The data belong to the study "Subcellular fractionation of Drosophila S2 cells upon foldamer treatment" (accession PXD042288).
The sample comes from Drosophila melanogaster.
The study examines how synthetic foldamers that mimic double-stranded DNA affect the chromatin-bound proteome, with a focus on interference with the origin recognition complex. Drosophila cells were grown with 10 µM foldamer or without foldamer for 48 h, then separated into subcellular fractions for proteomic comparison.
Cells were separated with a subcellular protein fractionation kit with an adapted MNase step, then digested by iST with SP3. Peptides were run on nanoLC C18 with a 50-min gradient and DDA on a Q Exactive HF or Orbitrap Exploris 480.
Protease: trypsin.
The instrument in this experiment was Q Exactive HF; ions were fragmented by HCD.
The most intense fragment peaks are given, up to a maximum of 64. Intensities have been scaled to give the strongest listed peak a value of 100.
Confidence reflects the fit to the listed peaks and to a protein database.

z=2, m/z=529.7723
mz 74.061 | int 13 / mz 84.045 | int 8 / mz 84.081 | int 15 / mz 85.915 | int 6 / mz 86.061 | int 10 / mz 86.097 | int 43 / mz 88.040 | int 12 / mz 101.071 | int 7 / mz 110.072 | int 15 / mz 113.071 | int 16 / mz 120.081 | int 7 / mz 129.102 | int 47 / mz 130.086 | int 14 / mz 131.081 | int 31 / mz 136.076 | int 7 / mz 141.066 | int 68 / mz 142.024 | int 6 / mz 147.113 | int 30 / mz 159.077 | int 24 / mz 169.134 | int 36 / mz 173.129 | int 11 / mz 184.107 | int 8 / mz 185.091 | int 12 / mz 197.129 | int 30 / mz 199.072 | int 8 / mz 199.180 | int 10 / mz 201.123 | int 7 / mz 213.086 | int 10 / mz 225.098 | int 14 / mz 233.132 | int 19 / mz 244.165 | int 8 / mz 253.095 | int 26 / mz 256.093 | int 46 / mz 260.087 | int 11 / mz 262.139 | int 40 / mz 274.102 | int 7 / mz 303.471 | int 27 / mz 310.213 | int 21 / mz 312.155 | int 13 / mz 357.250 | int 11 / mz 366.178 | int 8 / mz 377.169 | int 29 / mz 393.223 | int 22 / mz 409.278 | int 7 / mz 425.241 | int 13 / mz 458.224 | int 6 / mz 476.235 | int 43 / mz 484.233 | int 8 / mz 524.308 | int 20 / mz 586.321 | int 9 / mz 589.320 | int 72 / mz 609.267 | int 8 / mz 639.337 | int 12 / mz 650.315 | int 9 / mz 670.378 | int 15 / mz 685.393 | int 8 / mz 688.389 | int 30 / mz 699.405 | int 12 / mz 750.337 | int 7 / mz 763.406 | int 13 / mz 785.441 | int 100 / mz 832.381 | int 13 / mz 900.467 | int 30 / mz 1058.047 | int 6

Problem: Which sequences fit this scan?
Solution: GTDPVLVDDK (prob. 99%)

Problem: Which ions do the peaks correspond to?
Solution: 74.061: imm. T | 84.081: imm. K-NH3 | 86.097: imm. L/I | 88.040: imm. D | 129.102: y1-H2O | 130.086: y1-NH3 | 131.081: a2 | 141.066: b2-H2O | 147.113: y1 | 159.077: b2 | 169.134: int. PV-CO | 185.091: int. DP-CO | 197.129: int. PV | 213.086: int. DP | 256.093: b3-H2O | 262.139: y2 | 274.102: b3 | 310.213: int. PVL | 312.155: int. DPV | 377.169: y3 | 393.223: y7^2 | 409.278: int. PVLV | 425.241: int. DPVL | 458.224: y4-H2O | 476.235: y4 | 524.308: int. PVLVD | 589.320: y5 | 639.337: int. PVLVDD | 670.378: y6-H2O | 688.389: y6 | 785.441: y7 | 900.467: y8

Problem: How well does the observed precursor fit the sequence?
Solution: Error +0.8 ppm vs. calculated m/z 529.7719.

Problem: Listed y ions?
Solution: y1, y2, y3, y4, y5, y6, y7 and y8.

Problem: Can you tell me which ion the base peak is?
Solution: Identity of m/z 785.441: y7 - the last 7 residues (PVLVDDK), charge 1+.

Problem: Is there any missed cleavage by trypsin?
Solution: No.